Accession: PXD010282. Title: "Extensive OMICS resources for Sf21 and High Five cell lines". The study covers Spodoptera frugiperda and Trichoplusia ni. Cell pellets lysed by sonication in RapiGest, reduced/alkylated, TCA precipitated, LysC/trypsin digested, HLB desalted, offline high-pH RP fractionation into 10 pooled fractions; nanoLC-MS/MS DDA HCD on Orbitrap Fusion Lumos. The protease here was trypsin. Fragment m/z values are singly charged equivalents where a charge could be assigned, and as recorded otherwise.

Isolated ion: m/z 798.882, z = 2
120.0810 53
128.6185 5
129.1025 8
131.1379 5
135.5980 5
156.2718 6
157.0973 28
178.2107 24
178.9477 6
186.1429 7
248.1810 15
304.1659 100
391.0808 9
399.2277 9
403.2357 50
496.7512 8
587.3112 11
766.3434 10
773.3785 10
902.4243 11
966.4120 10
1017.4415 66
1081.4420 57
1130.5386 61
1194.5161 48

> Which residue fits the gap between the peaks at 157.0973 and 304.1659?
The gap equals 147.0686 and corresponds to phenylalanine (F), which has a residue mass of 147.0684.

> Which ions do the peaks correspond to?
y6 766.3434
y8 966.4120
y9 1081.4420
y10 1194.5161
b1 157.0973
b2 304.1659
b3 403.2357
y5-CH4SO 587.3112
y7-CH4SO 773.3785
y8-CH4SO 902.4243
y10-CH4SO 1130.5386
a1 129.1025
imm F 120.0810

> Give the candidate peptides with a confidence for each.
(carb)-LFVLDEADEM(ox)LSR
Reliability: very likely

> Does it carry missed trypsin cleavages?
Zero.

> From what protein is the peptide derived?
Eukaryotic initiation factor 4A (LOC118273207, A0A2H1WDX4, Spodoptera frugiperda), residues 193 to 205 (shared; other genes: 1).